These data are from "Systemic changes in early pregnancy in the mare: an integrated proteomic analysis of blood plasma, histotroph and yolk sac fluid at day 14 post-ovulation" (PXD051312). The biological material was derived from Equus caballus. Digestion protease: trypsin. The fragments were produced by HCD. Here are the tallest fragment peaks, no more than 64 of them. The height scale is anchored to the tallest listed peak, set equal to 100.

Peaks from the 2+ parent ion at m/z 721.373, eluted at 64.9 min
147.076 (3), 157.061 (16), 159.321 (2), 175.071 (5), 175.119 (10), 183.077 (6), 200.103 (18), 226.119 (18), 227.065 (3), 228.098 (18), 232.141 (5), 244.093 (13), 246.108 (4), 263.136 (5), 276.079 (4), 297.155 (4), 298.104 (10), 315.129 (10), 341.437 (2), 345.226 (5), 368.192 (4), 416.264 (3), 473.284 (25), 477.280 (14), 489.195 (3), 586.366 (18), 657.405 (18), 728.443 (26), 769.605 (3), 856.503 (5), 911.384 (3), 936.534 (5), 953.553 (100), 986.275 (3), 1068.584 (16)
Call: SSAQDPQAALGALGR
Confidence: 99%
Modified residues: none
Calculated mass: 1440.7321 Da
Share of listed intensity explained: 90%
Bonds covered: 13 of 14
Protein: Valine--tRNA ligase (VARS1, F6UXK2)
Position in protein: 123-137
Taxon: Equus caballus
Matched peaks:
147.076 3 a2
157.061 16 b2-H2O
159.321 2 n/a
175.071 5 b2
175.119 10 y1
183.077 6 n/a
200.103 18 int AQ
226.119 18 int PQ
227.065 3 n/a
228.098 18 b3-H2O
232.141 5 y2
244.093 13 int QD
246.108 4 b3
263.136 5 n/a
276.079 4 n/a
297.155 4 int PQA
298.104 10 n/a
315.129 10 int AQD
341.437 2 n/a
345.226 5 y3
368.192 4 int PQAA
416.264 3 y4
473.284 25 y5
477.280 14 y10²⁺
489.195 3 b5
586.366 18 y6
657.405 18 y7
728.443 26 y8
769.605 3 n/a
856.503 5 y9
911.384 3 n/a
936.534 5 y10-NH3
953.553 100 y10
986.275 3 n/a
1068.584 16 y11